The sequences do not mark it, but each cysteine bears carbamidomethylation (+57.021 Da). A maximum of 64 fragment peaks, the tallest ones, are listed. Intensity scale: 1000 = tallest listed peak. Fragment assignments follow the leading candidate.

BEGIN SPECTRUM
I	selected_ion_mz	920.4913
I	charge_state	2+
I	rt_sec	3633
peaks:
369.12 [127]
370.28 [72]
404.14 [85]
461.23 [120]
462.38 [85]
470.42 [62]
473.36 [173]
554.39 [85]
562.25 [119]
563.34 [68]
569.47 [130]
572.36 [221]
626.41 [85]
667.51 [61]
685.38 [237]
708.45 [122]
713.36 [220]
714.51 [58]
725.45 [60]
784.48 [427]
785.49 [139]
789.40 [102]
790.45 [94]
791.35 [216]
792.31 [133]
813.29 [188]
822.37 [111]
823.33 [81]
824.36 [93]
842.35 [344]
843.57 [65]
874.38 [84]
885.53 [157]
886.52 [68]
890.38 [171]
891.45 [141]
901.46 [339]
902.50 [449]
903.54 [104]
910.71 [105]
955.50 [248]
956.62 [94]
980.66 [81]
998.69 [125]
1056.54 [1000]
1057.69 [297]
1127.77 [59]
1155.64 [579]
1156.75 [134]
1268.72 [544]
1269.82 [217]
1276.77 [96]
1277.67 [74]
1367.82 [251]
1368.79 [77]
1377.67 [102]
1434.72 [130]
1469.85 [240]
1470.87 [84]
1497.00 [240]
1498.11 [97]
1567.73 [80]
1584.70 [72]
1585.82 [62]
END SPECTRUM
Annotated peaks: 626.41 is y6 | 713.36 is y7 +S | 842.35 is y8 +E | 955.50 is y9 +I | 1056.54 is y10 +T | 1155.64 is y11 +V | 1268.72 is y12 +L | 1367.82 is y13 +V | 473.36 is b4 | 572.36 is b5 +V | 685.38 is b6 +L | 784.48 is b7 +V | 885.53 is b8 +T | 998.69 is b9 +I | 1127.77 is b10 +E | 824.36 is y8-H2O | 569.47 is y11-H2O 2+ | 554.39 is b5-H2O | 667.51 is b6-H2O | 980.66 is b9-H2O | 714.51 is y7 isotope | 785.49 is b7 isotope | 886.52 is b8 isotope | 956.62 is y9 isotope | 1057.69 is y10 isotope | 1156.75 is y11 isotope | 1269.82 is y12 isotope | 1368.79 is y13 isotope
Interpretation: SQKEVLVTIESSGTFSK
Certainty: 99%
Could also be: none close
Modifications: none
Chemical formula: C80H134N20O29
Error: +3.0 ppm
Explained intensity: 58%
Backbone bonds with an ion: 8 of 16
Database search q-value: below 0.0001
Protein's organism: Mus musculus
Order not fixed by the main ion series: S1-E4, S12-K17

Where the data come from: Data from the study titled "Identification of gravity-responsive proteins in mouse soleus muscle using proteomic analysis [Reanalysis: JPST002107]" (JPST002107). The sample is from Mus musculus. Sample conditions: strain: C57BL/6J; material: soleus muscle; treatment: spaceflight. The digestion used trypsin. Acquisition instrument: LTQ Orbitrap Elite. Low-resolution MS/MS; allow 0.5 m/z on fragment masses.